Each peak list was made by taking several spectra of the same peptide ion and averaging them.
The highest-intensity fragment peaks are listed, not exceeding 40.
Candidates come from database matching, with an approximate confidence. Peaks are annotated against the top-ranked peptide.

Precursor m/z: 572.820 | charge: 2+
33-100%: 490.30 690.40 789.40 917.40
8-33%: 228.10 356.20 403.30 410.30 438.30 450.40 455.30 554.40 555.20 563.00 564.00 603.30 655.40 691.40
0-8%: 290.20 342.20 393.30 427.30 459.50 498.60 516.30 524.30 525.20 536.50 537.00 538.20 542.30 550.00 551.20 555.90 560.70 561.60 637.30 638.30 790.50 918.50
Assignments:
290.20 → y2
403.30 → y3
490.30 → y4
603.30 → y5
690.40 → y6
789.40 → y7
917.40 → y8
459.50 → y8²⁺
516.30 → y9²⁺
228.10 → b2
356.20 → b3
455.30 → b4
542.30 → b5
655.40 → b6
450.40 → y8-H2O²⁺
438.30 → b4-NH3
524.30 → b5-H2O
525.20 → b5-NH3
637.30 → b6-H2O
638.30 → b6-NH3
427.30 → a4
564.00 → precursor-H2O²⁺
691.40 → y6 isotope
790.50 → y7 isotope
918.50 → y8 isotope
Proposed sequence: LNQVSLSIDR
Confidence in the match: very high
Lower-ranked matches: none in contention
Modifications: none; Calculated monoisotopic mass: 1143.6248 Da; Share of listed intensity explained: 79%; Bond coverage: 8 of 9; Protein match: Cytochrome c oxidase subunit 2 (cox2, P21534); Residues: 200-209; Organism: Schizosaccharomyces pombe; Residues whose order the peaks leave open: D9-R10

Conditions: Source organism: Schizosaccharomyces pombe. MS/MS fragmentation: CID. Fragment tolerance: 0.5 m/z.